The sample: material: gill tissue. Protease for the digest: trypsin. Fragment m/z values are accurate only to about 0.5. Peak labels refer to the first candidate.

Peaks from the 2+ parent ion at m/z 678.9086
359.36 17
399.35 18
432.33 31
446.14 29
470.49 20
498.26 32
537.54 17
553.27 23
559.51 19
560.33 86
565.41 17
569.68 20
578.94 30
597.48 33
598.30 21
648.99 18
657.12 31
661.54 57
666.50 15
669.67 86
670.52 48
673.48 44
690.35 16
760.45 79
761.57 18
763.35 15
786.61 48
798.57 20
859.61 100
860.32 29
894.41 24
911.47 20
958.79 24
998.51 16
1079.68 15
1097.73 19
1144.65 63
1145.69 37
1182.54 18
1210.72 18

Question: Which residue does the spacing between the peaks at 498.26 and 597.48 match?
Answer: Gap 99.22: valine (V), residue mass 99.07.

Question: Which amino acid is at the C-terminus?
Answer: K (lysine).

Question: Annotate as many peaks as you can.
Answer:
859.61: y(8)+
669.67: precursor-H2O++
760.45: y(7)+
1144.65: y(11)+
673.48: y(6)+
1145.69: y(11)+ iso1
597.48: b(6)+
498.26: b(5)+
446.14: y(4)+
894.41: b(9)-NH3+
958.79: y(9)+
798.57: b(8)+
911.47: b(9)+
559.51: y(5)+
1097.73: b(11)+
399.35: b(4)+
761.57: y(7)+ iso1
1210.72: b(12)+
359.36: y(3)+
537.54: y(10)++
998.51: b(10)+
666.50: b(7)-H2O+
1079.68: b(11)-H2O+

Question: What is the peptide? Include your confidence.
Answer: VIADVVSNLSVLK
Confidence: very strong

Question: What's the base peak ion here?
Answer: You are looking at y(8)+ at m/z 859.61, which corresponds to the last 8 residues (VSNLSVLK), charge 1+.

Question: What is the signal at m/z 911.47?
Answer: The peak at m/z 911.47 is the ion b(9)+, which here means the first 9 residues (VIADVVSNL), charge 1+.

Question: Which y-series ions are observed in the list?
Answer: y3, y4, y5, y6, y7, y8, y9, y10 and y11.

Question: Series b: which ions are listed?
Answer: b4, b5, b6, b8, b9, b10, b11 and b12.